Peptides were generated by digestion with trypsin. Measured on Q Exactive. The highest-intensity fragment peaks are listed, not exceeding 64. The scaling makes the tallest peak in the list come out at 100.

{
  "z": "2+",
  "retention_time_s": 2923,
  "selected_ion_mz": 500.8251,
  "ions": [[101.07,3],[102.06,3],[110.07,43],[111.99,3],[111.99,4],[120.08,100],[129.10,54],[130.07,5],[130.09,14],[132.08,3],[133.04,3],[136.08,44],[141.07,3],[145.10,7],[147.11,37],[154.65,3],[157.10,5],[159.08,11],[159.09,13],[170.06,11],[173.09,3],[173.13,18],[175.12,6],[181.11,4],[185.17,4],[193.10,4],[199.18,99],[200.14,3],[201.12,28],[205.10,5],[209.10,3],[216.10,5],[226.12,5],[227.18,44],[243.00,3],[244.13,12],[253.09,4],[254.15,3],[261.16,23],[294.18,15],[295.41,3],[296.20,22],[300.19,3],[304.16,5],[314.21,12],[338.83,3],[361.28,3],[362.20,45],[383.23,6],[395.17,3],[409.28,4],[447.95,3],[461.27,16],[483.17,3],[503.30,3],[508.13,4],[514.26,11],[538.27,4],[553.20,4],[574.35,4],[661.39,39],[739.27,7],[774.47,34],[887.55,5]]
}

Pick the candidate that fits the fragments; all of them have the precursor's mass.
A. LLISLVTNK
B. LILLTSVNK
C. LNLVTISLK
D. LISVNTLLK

It is A, LLISLVTNK. How many b and y ions match? 9 for A, 6 for B, 2 for C and 5 for D.

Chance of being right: 0.99
Fragment ions: 199.18 a(2) | 129.10 y(1)-H2O | 362.20 y(3) | 227.18 b(2) | 661.39 y(6) | 147.11 y(1) | 774.47 y(7) | 201.12 internal-IS | 261.16 y(2) | 296.20 internal-LIS-H2O | 173.13 internal-IS-CO | 461.27 y(4) | 130.09 y(1)-NH3 | 244.13 y(2)-NH3 | 314.21 internal-LIS | 216.10 internal-TN | 887.55 y(8) | 574.35 y(5) | 409.28 b(4)-H2O | 300.19 internal-SLV